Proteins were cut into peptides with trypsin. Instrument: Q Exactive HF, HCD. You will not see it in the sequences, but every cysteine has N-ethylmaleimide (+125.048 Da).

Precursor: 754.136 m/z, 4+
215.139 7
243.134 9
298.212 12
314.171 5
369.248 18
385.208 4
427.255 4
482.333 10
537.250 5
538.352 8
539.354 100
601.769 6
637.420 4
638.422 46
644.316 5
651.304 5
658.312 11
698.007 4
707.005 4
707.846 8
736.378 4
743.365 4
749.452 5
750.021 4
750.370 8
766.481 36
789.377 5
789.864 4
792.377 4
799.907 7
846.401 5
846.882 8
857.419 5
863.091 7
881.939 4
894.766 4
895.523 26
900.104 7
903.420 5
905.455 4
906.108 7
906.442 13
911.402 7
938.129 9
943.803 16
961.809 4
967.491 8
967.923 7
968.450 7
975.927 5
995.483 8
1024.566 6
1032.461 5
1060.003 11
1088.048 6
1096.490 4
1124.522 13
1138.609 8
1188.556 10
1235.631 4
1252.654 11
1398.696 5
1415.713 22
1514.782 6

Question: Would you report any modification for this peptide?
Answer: Yes; a heavy SILAC label on R27.

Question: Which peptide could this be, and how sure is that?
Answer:
1. LAIEAGFHHIDSAHVYNNEEQVGLAIR[+10.0083]: 99%

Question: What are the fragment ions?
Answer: 215.139 IE-CO internal; 243.134 IE internal; 298.212 b3; 314.171 AIE internal; 369.248 y3; 385.208 AIEA internal; 427.255 b4; 482.333 y4; 539.354 y5; 638.422 y6; 707.005 b19+++; 749.452 y7-NH3; 750.021 b20+++; 750.370 b14++; 766.481 y7; 799.907 b15++; 863.091 y23+++; 895.523 y8; 905.455 y16++; 906.108 b25+++; 906.442 b25+++ isotope; 943.803 b26+++; 967.491 y26+++; 995.483 b18++; 1024.566 y9; 1060.003 b19++; 1088.048 y19++; 1124.522 b20++; 1138.609 y10; 1188.556 b21++; 1235.631 y11-NH3; 1252.654 y11; 1398.696 y12-NH3; 1415.713 y12; 1514.782 y13